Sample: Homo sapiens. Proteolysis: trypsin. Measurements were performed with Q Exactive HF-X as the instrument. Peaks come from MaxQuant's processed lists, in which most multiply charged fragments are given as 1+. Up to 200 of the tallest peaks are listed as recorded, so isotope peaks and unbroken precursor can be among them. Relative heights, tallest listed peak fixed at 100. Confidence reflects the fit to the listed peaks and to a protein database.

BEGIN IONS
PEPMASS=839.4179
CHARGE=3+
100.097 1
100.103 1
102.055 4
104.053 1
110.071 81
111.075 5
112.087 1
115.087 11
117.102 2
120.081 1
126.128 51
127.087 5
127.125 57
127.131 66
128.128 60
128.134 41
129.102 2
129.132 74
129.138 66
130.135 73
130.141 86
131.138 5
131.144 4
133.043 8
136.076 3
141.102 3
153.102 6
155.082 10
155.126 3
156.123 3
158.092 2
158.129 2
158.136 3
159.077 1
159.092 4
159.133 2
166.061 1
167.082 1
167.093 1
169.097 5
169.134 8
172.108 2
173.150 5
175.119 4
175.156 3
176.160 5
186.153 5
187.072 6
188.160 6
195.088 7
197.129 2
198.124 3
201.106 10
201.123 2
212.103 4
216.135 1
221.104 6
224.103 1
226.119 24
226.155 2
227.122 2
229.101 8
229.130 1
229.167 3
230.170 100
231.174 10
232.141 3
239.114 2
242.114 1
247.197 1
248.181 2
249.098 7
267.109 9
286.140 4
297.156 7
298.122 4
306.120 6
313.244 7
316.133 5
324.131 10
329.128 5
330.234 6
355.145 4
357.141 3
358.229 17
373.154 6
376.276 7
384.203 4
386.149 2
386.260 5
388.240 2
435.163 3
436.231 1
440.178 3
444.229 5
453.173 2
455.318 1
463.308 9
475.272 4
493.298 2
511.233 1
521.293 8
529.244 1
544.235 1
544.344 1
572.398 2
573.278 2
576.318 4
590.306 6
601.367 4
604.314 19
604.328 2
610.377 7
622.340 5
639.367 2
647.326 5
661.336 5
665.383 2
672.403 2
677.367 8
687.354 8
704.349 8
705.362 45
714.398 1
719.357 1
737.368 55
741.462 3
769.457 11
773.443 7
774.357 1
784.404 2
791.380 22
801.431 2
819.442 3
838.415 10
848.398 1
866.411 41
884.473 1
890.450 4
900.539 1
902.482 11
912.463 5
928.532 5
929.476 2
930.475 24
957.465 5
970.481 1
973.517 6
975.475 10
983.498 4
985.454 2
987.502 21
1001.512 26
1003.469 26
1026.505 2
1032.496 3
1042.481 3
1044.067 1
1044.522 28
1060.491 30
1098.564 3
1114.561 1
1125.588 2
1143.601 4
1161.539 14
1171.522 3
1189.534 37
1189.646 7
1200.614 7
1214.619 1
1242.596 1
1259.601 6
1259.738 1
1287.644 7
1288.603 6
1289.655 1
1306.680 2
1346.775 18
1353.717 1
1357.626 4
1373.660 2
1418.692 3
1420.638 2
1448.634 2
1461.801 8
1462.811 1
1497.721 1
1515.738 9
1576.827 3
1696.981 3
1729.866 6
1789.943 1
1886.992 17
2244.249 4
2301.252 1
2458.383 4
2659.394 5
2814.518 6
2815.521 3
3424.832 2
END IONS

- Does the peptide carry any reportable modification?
  Yes, it is modified: a TMT 6/10/11-plex tag on the N-terminus.

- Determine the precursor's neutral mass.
  Computed: 2515.232 Da. Method: (m/z − 1.00728) × 3.

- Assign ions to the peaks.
  175.12 y1 +R, 232.14 y2 +G, 436.23 y4 +GF, 590.31 y6 +PG, 647.33 y7 +G, 704.35 y8 +G, 791.38 y9 +S, 890.45 y10 +V, 987.50 y11 +P, 1044.52 y12 +G, 1143.60 y13 +V, 1200.61 y14 +G, 1287.64 y15 +S, 1418.69 y16 +M, 1515.74 y17 +P, 388.24 b2 +[TMT6plex]-TG, 475.27 b3 +S, 604.31 b4 +E, 705.36 b5 +T, 930.48 b7 +PQ, 1001.51 b8 +A, 1098.56 b9 +P, 1373.66 b12 +MSG, 158.09 y1-NH3, 573.28 y6-NH3, 774.36 y9-NH3, 970.48 y11-NH3, 1026.51 y12-H2O, 1125.59 y13-H2O, 1497.72 y17-H2O, 687.35 b5-H2O, 784.40 b6-H2O, 912.46 b7-H2O, 983.50 b8-H2O, 576.32 a4, 677.37 a5, 902.48 a7, 973.52 a8, 212.10 internal-GGP, 297.16 internal-PQA, 298.12 internal-PMS-H2O, 316.13 internal-PMS, 373.15 internal-PMSG, 529.24 internal-PMSGVG, 102.06 immonium E, 104.05 immonium M, 112.09 immonium R-NH3, 120.08 immonium F, 230.17 tag ion, 126.13 reporter ion, 127.13 reporter ion, 127.13 reporter ion, 128.13 reporter ion, 128.13 reporter ion, 129.13 reporter ion, 129.14 reporter ion, 130.14 reporter ion, 130.14 reporter ion, 131.14 reporter ion, 131.14 reporter ion, 231.17 tag ion+i

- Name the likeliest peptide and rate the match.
  1. [TMT6plex]-TGSETPQAPMSGVGPVSGGPGGFGR (confidence 0.99)